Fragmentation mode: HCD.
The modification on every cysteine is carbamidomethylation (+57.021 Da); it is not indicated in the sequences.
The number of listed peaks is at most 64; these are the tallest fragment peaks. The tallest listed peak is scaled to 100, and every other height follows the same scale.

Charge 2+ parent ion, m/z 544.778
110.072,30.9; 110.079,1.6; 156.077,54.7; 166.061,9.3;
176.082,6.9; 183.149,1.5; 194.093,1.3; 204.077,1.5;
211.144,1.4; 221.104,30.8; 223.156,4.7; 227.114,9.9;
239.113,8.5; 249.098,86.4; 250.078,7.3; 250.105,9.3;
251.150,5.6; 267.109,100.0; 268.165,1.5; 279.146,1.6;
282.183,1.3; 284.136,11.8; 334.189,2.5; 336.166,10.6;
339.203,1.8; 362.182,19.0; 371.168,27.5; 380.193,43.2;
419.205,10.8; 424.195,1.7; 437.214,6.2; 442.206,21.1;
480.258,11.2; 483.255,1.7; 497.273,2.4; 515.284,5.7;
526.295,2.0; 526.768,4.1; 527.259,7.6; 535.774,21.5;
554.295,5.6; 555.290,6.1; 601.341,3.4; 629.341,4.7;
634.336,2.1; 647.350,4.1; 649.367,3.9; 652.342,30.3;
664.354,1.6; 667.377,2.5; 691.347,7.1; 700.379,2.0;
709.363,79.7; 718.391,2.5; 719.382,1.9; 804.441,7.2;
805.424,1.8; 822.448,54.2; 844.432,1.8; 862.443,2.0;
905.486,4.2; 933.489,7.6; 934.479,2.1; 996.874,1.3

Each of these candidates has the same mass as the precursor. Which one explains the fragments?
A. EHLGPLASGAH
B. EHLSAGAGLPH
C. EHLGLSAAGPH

Option A: EHLGPLASGAH. b and y ion matches: 18 for A, 7 for B and 9 for C.

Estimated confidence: secure, 99%
Assignments:
ion	m/z
y1 +H	156.077
y2 +A	227.114
y3 +G	284.136
y4 +S	371.168
y5 +A	442.206
y6 +L	555.290
y7 +P	652.342
y8 +G	709.363
y9 +L	822.448
y10(2+) +H	480.258
b2 +EH	267.109
b3 +L	380.193
b4 +G	437.214
b6 +PL	647.350
b7 +A	718.391
b8 +S	805.424
b9 +G	862.443
b10 +A	933.489
y5-18	424.195
y7-18	634.336
y8-18	691.347
y9-18	804.441
b2-18	249.098
b3-18	362.182
b4-18	419.205
b6-18	629.341
b7-18	700.379
b9-18	844.432
a2	239.113
a10	905.486
parent-18(2+)	535.774
PL-28 internal	183.149
PL internal	211.144
HL-28 internal	223.156
HL internal	251.150
LGP internal	268.165
PLA internal	282.183
GPLA internal	339.203
PLASGA internal	497.273
immonium H	110.072